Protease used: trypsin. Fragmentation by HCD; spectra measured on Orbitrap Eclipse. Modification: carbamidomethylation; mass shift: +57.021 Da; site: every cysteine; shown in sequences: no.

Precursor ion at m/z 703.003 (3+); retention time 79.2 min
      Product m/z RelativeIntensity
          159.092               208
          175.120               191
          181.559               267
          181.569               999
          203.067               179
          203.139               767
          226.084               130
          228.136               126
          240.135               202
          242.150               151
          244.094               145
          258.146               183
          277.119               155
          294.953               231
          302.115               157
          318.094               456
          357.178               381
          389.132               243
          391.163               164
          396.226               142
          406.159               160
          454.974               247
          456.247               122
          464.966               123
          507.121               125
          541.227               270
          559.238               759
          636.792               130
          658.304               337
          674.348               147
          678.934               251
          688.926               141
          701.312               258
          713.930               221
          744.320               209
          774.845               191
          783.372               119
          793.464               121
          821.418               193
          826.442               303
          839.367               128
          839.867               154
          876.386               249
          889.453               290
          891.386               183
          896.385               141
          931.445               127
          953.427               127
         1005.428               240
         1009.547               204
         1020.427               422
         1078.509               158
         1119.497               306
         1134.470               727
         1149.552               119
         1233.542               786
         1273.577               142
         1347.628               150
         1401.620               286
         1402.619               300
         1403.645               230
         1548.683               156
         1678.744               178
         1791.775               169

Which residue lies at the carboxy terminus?
It is leucine or isoleucine (L/I).

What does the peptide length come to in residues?
A total of 18 residues.

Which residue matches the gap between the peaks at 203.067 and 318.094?
For a gap of 115.027, the match is aspartate (D), with residue mass 115.027.

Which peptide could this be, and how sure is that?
{"SDDAK(+42.01)VEEAREEFENIAL": "almost certain"}

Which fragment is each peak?
203.067 [b2], 203.139 [y2], 318.094 [b3], 357.178 [internal DAK(+42.01)], 389.132 [b4], 391.163 [internal FEN], 406.159 [internal EEF], 456.247 [internal DAK(+42.01)V], 541.227 [b5-H2O], 559.238 [b5], 636.792 [b11²⁺], 658.304 [b6], 701.312 [b12²⁺], 774.845 [b13²⁺], 839.367 [b14²⁺], 839.867 [b14²⁺ M+1], 896.385 [b15²⁺], 1401.620 [b12], 1402.619 [b12 M+1], 1548.683 [b13], 1791.775 [b15]

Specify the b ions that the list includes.
b2, b3, b4, b5, b6, b11, b12, b13, b14 and b15.

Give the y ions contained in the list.
y2.

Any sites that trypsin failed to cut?
It contains 1, located after R10.

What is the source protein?
Cell wall assembly regulator SMI1 (SMI1, P32566), residues 488 to 505.